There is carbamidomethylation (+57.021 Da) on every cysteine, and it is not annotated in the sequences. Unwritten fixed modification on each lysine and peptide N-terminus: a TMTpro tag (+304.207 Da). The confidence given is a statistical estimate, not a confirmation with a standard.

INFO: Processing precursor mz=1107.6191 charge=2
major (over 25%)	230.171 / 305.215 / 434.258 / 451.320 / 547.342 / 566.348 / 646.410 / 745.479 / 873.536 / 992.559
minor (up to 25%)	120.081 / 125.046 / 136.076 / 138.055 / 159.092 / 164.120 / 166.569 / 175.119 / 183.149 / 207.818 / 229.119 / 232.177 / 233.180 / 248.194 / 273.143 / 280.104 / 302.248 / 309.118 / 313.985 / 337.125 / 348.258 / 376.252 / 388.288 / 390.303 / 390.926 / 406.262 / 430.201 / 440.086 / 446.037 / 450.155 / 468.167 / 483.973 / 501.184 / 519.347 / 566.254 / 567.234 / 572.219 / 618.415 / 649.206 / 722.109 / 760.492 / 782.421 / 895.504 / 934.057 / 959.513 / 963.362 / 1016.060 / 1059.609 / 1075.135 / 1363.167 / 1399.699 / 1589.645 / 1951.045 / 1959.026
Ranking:
* ELVVQWYPLSEDK - 99%
PTMs: only the fixed ones
Chemical formula: C91[13C]14H162N18[15N]4O29
Intensity explained: 59%
Backbone bonds with an ion: 11 of 12
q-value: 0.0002
Protein's organism: Rattus norvegicus
Order taken from the database: S10-E11
Peaks accounted for: 451.32 y1, 566.35 y2, 782.42 y4, 895.50 y5, 992.56 y6, 434.26 b1, 547.34 b2, 646.41 b3, 745.48 b4, 873.54 b5, 1059.61 b6, 406.26 a1, 519.35 a2, 618.42 a3, 136.08 immonium Y, 159.09 immonium W, 305.22 tag ion

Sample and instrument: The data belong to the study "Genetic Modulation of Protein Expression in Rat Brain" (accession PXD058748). The biological source of the sample is Rattus norvegicus. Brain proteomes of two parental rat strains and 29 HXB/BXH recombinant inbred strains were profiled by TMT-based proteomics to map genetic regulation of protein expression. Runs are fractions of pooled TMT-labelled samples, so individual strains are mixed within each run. Sample details: material: whole brain. Proteins were digested with trypsin. Measured on Orbitrap Fusion (HCD).